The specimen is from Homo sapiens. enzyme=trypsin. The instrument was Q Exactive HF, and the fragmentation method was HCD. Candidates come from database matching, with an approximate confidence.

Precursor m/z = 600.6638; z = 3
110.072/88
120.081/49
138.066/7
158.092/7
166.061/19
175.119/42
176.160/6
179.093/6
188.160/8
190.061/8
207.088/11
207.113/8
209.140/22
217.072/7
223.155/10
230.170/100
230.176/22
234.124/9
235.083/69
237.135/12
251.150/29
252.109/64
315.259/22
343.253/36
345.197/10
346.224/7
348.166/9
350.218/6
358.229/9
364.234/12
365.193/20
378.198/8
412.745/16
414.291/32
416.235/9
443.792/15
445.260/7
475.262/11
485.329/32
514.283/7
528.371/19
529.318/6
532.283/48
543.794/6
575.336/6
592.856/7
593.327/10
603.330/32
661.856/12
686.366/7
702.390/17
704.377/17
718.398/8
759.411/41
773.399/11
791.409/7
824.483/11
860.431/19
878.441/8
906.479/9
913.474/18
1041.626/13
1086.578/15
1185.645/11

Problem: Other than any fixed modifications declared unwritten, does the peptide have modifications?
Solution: Yes. Modification entry: a TMT 6/10/11-plex tag on K11.

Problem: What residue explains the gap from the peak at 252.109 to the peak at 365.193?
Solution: The match is leucine or isoleucine (L/I): gap 113.084, residue mass 113.084.

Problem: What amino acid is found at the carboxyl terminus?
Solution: R, that is, arginine.

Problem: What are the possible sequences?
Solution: NHLLHVFDEYK[+229.1629]R - 99%

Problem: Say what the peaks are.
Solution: immonium H 110.07, immonium F 120.08, y1-17 158.09, y1 175.12, whole tag 230.17, b2-17 235.08, b2 252.11, b3-17 348.17, int LHV 350.22, int HLL 364.23, b3 365.19, y4(2+) 412.75, y6(2+) 543.79, y7(2+) 593.33, y8(2+) 661.86, y9(2+) 718.40, y4 824.48, y6 1086.58, y7 1185.65